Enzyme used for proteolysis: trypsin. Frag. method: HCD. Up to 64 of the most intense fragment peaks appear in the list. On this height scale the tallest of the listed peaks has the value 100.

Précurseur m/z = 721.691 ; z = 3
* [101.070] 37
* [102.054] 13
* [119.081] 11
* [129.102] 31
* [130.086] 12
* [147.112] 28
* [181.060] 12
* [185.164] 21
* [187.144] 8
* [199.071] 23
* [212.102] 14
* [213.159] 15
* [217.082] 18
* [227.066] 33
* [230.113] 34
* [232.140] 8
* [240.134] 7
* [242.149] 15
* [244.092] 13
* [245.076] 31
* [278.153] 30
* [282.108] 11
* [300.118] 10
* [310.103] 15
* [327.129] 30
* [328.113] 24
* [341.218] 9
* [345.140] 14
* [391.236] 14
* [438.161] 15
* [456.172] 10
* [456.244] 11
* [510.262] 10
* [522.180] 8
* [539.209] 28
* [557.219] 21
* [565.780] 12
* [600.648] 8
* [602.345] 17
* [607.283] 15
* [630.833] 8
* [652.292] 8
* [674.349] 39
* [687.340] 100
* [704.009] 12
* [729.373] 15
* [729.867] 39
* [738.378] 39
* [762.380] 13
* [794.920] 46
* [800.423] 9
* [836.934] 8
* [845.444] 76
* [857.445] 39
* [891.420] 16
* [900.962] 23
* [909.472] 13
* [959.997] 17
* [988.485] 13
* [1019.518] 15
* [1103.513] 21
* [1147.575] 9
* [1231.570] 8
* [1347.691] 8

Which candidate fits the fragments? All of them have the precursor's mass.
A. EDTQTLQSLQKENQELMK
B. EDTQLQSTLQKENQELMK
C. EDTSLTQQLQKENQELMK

(A)

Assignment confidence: 0.99
Fragment annotation: 147.112 (y1 +K) | 278.153 (y2 +M) | 391.236 (y3 +L) | 762.380 (y6 +NQE) | 891.420 (y7 +E) | 1019.518 (y8 +K) | 510.262 (y8²⁺) | 1147.575 (y9 +Q) | 630.833 (y10²⁺ +L) | 1347.691 (y11 +S) | 674.349 (y11²⁺) | 738.378 (y12²⁺ +Q) | 794.920 (y13²⁺ +L) | 845.444 (y14²⁺ +T) | 909.472 (y15²⁺ +Q) | 959.997 (y16²⁺ +T) | 245.076 (b2 +ED) | 129.102 (y1-H2O) | 130.086 (y1-NH3) | 565.780 (y9-NH3²⁺) | 729.373 (y12-H2O²⁺) | 729.867 (y12-NH3²⁺) | 836.934 (y14-NH3²⁺) | 900.962 (y15-NH3²⁺) | 227.066 (b2-H2O) | 328.113 (b3-H2O) | 456.172 (b4-H2O) | 557.219 (b5-H2O) | 102.054 (a1) | 217.082 (a2) | 212.102 (TQ-H2O internal) | 230.113 (TQ internal) | 242.149 (LQ internal) | 244.092 (EN internal) | 327.129 (DTQ-H2O internal) | 345.140 (DTQ internal) | 101.070 (Q immonium)